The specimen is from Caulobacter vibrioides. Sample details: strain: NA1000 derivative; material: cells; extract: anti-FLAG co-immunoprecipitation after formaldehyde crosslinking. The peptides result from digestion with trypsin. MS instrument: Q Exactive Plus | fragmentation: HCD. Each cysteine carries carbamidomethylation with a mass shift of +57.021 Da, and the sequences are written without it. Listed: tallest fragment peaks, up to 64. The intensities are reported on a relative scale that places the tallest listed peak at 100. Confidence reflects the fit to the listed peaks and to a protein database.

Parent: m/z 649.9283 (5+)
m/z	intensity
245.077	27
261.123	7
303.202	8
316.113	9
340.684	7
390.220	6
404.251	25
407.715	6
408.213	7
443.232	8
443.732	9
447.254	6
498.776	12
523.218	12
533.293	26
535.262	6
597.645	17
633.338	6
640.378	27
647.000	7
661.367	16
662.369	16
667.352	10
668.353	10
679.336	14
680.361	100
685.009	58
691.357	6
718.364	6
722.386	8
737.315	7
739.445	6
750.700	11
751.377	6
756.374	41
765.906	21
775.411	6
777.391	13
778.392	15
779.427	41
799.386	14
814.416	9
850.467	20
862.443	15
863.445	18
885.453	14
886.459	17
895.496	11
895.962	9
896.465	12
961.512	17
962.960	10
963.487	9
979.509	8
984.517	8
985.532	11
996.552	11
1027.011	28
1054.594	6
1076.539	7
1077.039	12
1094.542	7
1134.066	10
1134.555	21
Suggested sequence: KADVPRETVPVNHSPYFDVDEAVFETGVK (very high)
Mods: none; Precursor error: +0.3 ppm; Share of listed intensity explained: 62%; Backbone bonds with an ion: 13 of 28; Source protein: N-acyl-L-amino acid amidohydrolase (CCNA_02540, A0A0H3C9C6); Taxon: Caulobacter vibrioides; Neutral mass: 3244.605 Da; Residues whose order the peaks leave open: K1-V9, P10-H13, P15-Y16, F17-D18, G27-K29
Peak assignments: {"int. DE": 245.077, "int. PY": 261.123, "y3": 303.202, "int. DEA": 316.113, "y6^2+": 340.684, "y7^2+": 390.220, "y4": 404.251, "b9^2+": 498.776, "int. PYFD": 523.218, "y5": 533.293, "int. PVNHS": 535.262, "b16^3+": 597.645, "y6": 680.361, "b18^3+": 685.009, "b13^2+": 722.386, "int. PYFDVD": 737.315, "y20^3+": 750.700, "b20^3+": 756.374, "b14^2+": 765.906, "y7": 779.427, "b21^3+": 799.386, "y8": 850.467, "b16^2+": 895.962, "b16^2+ M+1": 896.465, "y9": 979.509, "b9": 996.552, "b18^2+": 1027.011, "b19^2+": 1076.539, "b19^2+ M+1": 1077.039, "y10": 1094.542, "b20^2+": 1134.066}